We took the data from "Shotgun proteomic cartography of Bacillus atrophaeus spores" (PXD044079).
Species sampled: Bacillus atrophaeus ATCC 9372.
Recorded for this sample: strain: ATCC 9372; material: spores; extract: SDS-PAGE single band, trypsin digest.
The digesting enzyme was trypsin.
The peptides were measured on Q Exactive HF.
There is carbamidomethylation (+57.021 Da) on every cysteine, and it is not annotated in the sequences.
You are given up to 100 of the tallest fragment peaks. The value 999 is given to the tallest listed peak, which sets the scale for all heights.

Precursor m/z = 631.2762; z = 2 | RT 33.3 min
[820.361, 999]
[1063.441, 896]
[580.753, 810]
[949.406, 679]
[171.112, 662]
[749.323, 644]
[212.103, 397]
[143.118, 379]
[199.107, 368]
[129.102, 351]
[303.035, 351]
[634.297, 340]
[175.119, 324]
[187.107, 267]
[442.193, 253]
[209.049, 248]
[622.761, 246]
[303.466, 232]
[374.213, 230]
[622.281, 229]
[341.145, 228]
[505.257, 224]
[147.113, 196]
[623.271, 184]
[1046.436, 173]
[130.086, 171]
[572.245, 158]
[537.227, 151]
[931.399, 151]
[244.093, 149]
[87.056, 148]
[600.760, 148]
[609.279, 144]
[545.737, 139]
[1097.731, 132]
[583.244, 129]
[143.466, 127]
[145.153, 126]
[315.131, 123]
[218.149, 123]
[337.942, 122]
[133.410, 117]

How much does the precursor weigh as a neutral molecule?
A neutral mass of 1260.538 Da follows from (m/z − 1.00728) × 2.

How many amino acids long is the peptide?
Residue count: 11.

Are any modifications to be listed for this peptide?
No, none to report.

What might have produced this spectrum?
1. TPNEADEMAQR, probability 99%

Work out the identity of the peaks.
87.056 imm. N
171.112 a2+
175.119 y1+
199.107 b2+
212.103 internal PN
244.093 internal NE
315.131 internal NEA
341.145 internal PNE
374.213 y3+
442.193 b4+
505.257 y4+
572.245 y10-NH3++
580.753 y10++
622.761 precursor-NH3++
634.297 y5+
749.323 y6+
820.361 y7+
931.399 y8-H2O+
949.406 y8+
1063.441 y9+